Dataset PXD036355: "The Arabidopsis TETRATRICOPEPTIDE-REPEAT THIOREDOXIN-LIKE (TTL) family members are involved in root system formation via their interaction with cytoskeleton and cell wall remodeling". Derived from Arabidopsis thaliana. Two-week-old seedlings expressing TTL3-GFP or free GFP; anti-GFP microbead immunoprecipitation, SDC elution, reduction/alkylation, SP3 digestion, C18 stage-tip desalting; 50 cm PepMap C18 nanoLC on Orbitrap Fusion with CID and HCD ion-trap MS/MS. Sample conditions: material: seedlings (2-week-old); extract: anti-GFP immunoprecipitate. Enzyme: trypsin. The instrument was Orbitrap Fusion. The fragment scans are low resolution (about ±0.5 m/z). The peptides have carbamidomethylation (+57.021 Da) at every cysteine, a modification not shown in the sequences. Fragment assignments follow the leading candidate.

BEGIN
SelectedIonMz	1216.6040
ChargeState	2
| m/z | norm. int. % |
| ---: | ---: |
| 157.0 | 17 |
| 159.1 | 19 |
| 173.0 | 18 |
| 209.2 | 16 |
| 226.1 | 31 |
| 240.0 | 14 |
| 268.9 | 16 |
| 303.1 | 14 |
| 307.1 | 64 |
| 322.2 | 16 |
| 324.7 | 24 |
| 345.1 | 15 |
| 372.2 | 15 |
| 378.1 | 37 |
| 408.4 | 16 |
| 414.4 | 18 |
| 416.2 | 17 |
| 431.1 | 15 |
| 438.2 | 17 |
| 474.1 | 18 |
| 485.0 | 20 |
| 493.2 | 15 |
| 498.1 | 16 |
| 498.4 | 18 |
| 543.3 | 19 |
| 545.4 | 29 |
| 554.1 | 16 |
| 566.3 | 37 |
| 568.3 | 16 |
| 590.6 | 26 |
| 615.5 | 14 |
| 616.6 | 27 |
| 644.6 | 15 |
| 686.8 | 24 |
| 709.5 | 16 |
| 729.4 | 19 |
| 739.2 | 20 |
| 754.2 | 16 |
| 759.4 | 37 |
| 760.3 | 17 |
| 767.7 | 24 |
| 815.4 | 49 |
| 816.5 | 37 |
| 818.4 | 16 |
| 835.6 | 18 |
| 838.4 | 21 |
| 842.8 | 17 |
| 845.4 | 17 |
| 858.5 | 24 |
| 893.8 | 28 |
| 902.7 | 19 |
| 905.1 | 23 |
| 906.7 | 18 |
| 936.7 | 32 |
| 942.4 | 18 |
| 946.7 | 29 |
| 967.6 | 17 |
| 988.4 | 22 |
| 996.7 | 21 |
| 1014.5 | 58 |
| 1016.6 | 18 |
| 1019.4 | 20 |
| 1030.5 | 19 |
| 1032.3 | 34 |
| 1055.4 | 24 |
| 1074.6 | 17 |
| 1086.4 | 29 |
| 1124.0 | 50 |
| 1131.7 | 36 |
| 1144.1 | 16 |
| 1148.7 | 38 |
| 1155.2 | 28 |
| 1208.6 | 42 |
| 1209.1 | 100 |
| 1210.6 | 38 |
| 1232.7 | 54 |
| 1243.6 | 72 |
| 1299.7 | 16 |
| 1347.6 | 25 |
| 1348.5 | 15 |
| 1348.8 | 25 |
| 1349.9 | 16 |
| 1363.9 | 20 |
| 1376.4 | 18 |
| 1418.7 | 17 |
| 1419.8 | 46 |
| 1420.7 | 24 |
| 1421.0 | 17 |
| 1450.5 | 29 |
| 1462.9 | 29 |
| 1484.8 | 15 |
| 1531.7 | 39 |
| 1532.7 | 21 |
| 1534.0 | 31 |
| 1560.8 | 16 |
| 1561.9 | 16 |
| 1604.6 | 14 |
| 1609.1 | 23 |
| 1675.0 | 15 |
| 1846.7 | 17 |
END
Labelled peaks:
307.1,y2
1014.5,b10
1232.7,y12
815.4,y7
1531.7,y15
378.1,y3
759.4,b7
1347.6,y13
1532.7,y15+i
543.3,b5
173.0,b2
1418.7,y14
760.3,b7+i
1348.5,y13+i
Putative peptide: TAIKETDAAIAN[+0.9840]GADSSPQLVACK
Estimated probability: 98%
Modifications: deamidation on N12; Molecular formula: C101H170N28O39S; Calculated monoisotopic mass: 2431.1901 Da; Precursor error: +1.4 ppm; Cleavages seen: 10 of 23